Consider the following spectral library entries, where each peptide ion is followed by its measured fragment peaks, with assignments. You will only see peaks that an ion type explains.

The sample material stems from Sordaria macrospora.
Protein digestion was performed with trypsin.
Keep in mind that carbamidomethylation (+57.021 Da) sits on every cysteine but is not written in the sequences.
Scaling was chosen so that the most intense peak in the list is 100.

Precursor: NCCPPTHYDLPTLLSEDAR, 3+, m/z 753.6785
158.092=3% [y1-17]; 171.113=9% [int(PT-28)];
175.119=11% [y1]; 181.097=9% [y3(2+)];
199.108=9% [int(PT)]; 229.130=2% [y2-17];
246.155=80% [y2]; 247.085=7% [a2];
258.055=9% [b2-17]; 275.080=56% [b2];
294.179=7% [int(LPT-18)]; 296.161=2% [int(PPT)];
301.128=2% [int(HY)]; 312.191=6% [int(LPT)];
321.066=3% [int(CC)]; 361.184=7% [y3];
416.155=2% [int(HYD)]; 433.217=5% [int(PPTH)];
435.111=33% [b3]; 490.225=8% [y4];
501.262=2% [y9(2+)]; 577.254=58% [y5];
690.341=61% [y6]; 711.309=33% [int(PPTHYD)];
727.340=5% [int(PTHYDL)]; 803.425=39% [y7];
864.436=3% [y15(2+)]; 904.472=40% [y8];
912.962=11% [y16(2+)]; 983.508=4% [y9-18];
992.965=3% [y17(2+)]; 1001.528=100% [y9];
1030.384=2% [b8]; 1114.607=27% [y10];
1128.376=6% [b9-17]; 1145.403=17% [b9];
1229.637=14% [y11]; 1241.461=10% [b10-17];
1258.497=17% [b10]; 1392.705=10% [y12];
1529.747=3% [y13]; 1966.912=25% [y17-18]
Est. probability: 99%

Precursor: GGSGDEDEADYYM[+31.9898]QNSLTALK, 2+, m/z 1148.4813
173.090=4% [int(TA)]; 184.070=7% [b3-18];
202.082=5% [b3]; 217.081=3% [int(DE-28)];
242.185=3% [y2-18]; 245.076=19% [int(DE)];
260.087=14% [int(SGD)]; 260.198=24% [y2];
302.097=4% [int(GDE)]; 317.110=7% [int(GSGD)];
331.234=29% [y3]; 356.119=24% [b5-18];
374.130=11% [b5]; 389.129=4% [int(SGDE)];
417.125=6% [int(GDED)]; 432.281=51% [y4];
485.161=18% [b6-18]; 503.174=8% [b6];
545.363=6% [y5]; 600.189=14% [b7-18];
618.199=16% [b7]; 632.392=27% [y6];
729.231=20% [b8-18]; 746.436=21% [y7];
747.245=5% [b8]; 800.274=7% [b9-18];
818.271=7% [b9]; 857.476=7% [y8-17];
874.488=32% [y8]; 933.290=8% [b10];
1037.527=76% [y9]; 1200.589=100% [y10];
1363.651=67% [y11]; 1478.684=89% [y12];
1549.743=34% [y13]
Est. probability: 85%